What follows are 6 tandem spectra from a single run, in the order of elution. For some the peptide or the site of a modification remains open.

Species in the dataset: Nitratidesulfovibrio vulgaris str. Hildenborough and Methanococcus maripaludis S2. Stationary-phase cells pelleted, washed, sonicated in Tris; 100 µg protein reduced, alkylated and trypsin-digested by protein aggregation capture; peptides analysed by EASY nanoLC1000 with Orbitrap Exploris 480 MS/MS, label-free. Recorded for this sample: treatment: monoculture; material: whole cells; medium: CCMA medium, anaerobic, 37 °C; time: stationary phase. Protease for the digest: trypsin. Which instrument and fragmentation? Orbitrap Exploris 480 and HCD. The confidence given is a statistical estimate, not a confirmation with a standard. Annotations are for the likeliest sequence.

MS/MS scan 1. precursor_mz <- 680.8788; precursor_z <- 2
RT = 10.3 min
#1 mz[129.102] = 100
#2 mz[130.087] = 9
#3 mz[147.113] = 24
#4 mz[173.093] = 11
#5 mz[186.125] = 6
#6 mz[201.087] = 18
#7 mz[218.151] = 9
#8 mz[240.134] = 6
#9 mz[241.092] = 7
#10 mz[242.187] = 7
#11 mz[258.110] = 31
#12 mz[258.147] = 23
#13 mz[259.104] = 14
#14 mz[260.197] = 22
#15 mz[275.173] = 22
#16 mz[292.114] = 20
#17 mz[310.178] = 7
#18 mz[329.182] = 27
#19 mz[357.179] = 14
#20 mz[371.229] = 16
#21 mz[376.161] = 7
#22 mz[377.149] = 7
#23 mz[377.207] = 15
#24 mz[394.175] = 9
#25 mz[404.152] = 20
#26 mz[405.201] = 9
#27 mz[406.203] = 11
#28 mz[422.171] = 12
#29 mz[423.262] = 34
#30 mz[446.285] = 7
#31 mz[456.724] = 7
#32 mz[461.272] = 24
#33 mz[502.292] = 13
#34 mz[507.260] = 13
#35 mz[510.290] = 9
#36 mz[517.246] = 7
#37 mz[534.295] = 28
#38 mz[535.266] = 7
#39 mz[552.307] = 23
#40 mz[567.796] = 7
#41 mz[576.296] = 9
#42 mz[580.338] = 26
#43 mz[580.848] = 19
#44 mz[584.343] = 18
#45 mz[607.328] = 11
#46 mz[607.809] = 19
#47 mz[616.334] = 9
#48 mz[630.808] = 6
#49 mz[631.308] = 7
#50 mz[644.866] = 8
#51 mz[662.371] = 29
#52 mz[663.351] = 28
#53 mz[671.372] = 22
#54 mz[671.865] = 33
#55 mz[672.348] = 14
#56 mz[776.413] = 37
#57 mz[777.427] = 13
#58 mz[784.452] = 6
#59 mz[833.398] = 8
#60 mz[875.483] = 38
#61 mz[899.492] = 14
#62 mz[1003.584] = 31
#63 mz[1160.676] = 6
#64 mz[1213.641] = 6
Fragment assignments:
y1: 147.113
y4: 461.272
y5: 576.296
y7: 776.413
y8: 875.483
y9: 1003.584
y9(2+): 502.292
y11(2+): 580.338
y12(2+): 644.866
b2: 201.087
b3: 258.110
b4: 357.179
b6: 584.343
b7: 671.372
b8: 784.452
b9: 899.492
b12: 1213.641
b12(2+): 607.328
y1-H2O: 129.102
y1-NH3: 130.087
y2-H2O: 258.147
y6-NH3: 672.348
b11-NH3(2+): 534.295
a2: 173.093
a4: 329.182
prec-NH3(2+): 671.865
GK internal: 186.125
Assignment: AEGVKVSIDGKEK as its M+1 isotope, probability 0.99
Intensity explained: 56%

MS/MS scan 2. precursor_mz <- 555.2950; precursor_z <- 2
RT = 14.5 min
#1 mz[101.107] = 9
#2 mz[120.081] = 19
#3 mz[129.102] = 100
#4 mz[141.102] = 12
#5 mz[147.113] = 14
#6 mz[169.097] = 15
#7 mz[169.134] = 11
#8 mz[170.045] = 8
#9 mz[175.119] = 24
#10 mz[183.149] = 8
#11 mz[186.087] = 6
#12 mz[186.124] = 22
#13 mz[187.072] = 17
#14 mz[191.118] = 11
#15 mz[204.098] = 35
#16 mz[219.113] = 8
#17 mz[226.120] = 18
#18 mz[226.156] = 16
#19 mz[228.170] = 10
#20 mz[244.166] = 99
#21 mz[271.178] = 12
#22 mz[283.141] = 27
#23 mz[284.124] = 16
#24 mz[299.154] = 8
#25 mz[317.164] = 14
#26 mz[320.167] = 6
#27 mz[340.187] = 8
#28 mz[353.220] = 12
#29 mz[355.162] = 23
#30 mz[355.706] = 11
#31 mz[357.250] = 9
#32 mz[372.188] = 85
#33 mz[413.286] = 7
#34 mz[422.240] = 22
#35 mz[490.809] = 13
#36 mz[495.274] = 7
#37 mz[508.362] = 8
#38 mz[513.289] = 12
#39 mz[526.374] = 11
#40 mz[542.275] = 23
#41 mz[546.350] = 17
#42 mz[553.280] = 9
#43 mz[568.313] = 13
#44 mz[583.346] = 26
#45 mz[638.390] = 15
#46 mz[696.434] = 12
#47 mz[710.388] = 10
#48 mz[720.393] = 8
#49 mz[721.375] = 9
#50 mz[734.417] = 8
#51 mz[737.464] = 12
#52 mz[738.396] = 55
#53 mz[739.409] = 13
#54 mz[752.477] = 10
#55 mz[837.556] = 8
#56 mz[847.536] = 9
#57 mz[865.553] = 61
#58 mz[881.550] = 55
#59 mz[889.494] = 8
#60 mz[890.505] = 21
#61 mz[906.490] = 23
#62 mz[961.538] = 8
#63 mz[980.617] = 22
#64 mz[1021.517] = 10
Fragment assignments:
y2: 204.098
y4: 372.188
y6: 568.313
b2: 186.124
b3: 317.164
b5: 542.275
b6(2+): 320.167
b7: 738.396
b9: 906.490
y2-H2O: 186.087
y2-NH3: 187.072
y4-NH3: 355.162
b2-NH3: 169.097
b3-H2O: 299.154
b7-H2O: 720.393
b7-NH3: 721.375
PAN internal: 283.141
PQPV internal: 422.240
immonium K: 101.107
Assignment: GKMPQPVPANA, probability 0.99
Intensity explained: 34%
Termini: one end was not made by the enzyme

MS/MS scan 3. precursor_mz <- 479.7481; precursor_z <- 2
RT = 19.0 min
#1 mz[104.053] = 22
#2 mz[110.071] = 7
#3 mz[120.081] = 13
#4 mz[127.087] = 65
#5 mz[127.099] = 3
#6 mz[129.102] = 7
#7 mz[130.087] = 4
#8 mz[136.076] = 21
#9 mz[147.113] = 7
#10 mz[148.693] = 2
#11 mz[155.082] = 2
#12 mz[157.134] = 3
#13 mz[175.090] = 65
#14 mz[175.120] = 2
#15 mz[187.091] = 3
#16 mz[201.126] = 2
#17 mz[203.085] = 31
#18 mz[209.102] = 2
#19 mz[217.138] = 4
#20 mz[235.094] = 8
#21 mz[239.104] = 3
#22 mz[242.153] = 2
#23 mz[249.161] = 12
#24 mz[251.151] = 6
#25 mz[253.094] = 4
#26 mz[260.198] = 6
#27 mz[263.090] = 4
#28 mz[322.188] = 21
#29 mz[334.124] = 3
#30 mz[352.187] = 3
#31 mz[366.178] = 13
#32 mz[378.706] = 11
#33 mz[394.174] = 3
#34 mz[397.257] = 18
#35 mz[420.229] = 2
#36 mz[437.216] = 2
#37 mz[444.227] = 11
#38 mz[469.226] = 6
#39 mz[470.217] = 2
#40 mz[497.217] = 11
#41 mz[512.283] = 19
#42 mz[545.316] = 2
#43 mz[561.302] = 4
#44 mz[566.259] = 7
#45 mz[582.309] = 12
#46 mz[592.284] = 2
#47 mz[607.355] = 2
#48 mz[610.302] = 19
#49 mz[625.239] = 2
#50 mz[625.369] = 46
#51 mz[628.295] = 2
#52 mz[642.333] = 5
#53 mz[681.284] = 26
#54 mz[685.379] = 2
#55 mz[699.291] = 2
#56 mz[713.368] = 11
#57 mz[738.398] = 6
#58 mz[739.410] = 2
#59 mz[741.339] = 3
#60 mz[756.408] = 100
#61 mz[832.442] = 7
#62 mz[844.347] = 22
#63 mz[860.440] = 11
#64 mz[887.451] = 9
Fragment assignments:
y1: 147.113
y2: 260.198
y3: 397.257
y4: 512.283
y5: 625.369
y6: 756.408
y6(2+): 378.706
y7: 887.451
y7(2+): 444.227
b2: 203.085
b3: 334.124
b6: 699.291
y1-H2O: 129.102
y1-NH3: 130.087
y5-H2O: 607.355
y6-H2O: 738.398
b6-H2O: 681.284
a2: 175.090
MM-CO internal: 235.094
HL internal: 251.151
DH internal: 253.094
MM internal: 263.090
LDH internal: 366.178
MLDH internal: 497.217
immonium M: 104.053
immonium H: 110.071
Assignment: AMMLDHLK, probability 0.99
Intensity explained: 61%
Termini: one end was not made by the enzyme

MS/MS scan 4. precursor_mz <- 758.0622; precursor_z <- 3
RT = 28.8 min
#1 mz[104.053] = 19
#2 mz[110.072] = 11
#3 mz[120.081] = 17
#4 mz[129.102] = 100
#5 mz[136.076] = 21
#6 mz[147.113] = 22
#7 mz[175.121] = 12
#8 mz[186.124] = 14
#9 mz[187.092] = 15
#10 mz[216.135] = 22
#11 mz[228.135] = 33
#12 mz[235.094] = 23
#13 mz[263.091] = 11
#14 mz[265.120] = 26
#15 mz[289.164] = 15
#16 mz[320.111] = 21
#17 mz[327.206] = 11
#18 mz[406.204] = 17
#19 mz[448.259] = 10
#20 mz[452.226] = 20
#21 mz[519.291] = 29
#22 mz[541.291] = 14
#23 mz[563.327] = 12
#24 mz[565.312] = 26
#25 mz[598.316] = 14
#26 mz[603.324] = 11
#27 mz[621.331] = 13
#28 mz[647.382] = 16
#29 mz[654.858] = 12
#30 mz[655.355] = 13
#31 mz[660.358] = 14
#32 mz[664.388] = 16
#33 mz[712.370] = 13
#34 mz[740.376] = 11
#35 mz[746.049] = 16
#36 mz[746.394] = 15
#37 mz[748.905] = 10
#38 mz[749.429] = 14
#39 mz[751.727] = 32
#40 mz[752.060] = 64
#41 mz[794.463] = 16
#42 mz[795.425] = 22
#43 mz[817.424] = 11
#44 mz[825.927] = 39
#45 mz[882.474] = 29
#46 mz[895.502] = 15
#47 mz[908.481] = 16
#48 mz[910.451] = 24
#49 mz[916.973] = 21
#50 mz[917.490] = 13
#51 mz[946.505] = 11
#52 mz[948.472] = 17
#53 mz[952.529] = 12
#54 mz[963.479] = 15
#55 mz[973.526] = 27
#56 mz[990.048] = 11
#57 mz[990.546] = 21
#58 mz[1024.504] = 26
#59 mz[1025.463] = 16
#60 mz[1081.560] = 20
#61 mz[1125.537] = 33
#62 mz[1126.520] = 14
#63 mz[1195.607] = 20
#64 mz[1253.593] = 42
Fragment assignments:
y1: 175.121
y4: 406.204
y5: 519.291
y6: 647.382
y7: 794.463
y8: 895.502
y8(2+): 448.259
y10: 1081.560
y10(2+): 541.291
y11: 1195.607
y11(2+): 598.316
y12(2+): 654.858
y13(2+): 712.370
y15(2+): 825.927
y16(2+): 882.474
y17(2+): 946.505
y18(2+): 990.048
y18(3+): 660.358
b5: 621.331
b8: 963.479
y15-NH3(2+): 817.424
b5-H2O: 603.324
a2: 265.120
prec-H2O(3+): 751.727
prec-NH3(3+): 752.060
immonium F: 120.081
immonium Y: 136.076
y12(2+) 13C: 655.355
y18(2+) 13C: 990.546
Assignment: EYSKINLDINGETFKLSGSR as its M+1 isotope, probability 0.99
Intensity explained: 43%

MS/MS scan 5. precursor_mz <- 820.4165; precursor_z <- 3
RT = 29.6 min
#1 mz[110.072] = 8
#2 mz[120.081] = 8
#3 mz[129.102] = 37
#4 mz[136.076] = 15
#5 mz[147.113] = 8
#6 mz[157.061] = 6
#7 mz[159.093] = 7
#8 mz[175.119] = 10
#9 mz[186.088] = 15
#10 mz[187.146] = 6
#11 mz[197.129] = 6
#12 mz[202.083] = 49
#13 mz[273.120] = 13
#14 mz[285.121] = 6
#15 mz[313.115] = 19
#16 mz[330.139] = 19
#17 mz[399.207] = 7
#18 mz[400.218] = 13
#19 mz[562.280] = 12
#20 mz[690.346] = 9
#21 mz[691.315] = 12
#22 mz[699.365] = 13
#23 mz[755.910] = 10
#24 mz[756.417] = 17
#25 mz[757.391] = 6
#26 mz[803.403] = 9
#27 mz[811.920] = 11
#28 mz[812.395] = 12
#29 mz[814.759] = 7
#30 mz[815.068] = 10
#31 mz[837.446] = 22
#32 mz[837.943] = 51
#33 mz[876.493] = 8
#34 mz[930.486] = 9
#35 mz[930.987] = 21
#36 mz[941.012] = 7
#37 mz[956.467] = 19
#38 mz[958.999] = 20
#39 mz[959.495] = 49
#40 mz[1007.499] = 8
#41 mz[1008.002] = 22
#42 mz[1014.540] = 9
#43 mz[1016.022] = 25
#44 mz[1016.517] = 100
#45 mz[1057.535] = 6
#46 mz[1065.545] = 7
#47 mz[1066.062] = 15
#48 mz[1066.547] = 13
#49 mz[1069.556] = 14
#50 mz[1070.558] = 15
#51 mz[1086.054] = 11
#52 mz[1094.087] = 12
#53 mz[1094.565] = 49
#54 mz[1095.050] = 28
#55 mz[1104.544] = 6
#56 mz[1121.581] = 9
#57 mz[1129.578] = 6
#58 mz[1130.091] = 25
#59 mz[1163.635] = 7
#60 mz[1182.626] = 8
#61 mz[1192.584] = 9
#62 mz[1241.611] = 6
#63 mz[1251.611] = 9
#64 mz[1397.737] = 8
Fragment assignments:
y1: 175.119
y3: 399.207
y4: 562.280
y5: 691.315
y7: 956.467
y8: 1069.556
y9: 1182.626
y11: 1397.737
y11(2+): 699.365
y12(2+): 755.910
y13(2+): 837.446
y14(2+): 930.486
y15(2+): 958.999
y16(2+): 1016.022
y17(2+): 1065.545
y19(2+): 1129.578
b2: 202.083
b3: 273.120
b4: 330.139
y16-NH3(2+): 1007.499
b4-NH3: 313.115
b15-H2O(2+): 811.920
b15-NH3(2+): 812.395
immonium H: 110.072
immonium Y: 136.076
immonium W: 159.093
y12(2+) 13C: 756.417
y8 13C: 1070.558
Assignment: SNAGVNGWYLSQILHKEYHSR, probability 0.50; or SNAGVNGWYLSQLLHKEYHSR, probability 0.50

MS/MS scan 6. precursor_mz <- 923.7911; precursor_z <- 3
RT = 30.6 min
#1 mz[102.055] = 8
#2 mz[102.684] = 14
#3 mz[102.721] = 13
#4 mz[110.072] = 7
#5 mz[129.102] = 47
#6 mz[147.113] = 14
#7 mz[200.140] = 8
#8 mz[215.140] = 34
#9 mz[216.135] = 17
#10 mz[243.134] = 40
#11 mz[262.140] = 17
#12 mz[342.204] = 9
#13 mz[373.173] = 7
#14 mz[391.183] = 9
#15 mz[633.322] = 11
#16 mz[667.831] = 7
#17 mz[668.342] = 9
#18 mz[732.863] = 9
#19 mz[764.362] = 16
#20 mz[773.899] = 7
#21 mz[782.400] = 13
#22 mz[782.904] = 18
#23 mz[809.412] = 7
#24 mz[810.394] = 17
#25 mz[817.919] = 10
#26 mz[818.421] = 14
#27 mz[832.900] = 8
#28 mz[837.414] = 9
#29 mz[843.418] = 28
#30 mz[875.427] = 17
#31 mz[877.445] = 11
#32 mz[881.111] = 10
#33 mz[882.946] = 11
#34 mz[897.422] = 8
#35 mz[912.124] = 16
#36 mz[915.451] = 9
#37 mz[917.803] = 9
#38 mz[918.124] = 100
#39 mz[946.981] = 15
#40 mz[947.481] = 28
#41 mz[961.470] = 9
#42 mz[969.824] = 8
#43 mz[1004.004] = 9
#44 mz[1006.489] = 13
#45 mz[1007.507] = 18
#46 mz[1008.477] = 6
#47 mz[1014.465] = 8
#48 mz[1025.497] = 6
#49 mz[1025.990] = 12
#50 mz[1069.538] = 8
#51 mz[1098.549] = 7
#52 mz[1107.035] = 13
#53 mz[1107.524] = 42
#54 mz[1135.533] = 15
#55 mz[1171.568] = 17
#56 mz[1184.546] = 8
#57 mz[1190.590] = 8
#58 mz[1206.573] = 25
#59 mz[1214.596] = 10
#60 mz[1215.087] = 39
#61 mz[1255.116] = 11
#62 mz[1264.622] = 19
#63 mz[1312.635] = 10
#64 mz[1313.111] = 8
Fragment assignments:
y1: 147.113
y11(2+): 633.322
y23(2+): 1255.116
y1-H2O: 129.102
Assignment: TTGIGSYTM[Oxidation]AYGNGIDFANLKQSNTK as its M+1 isotope, probability 0.35; or TTGIGSYTM[Oxidation]AYGN[Deamidated]GIDFANLKQSNTK, probability 0.05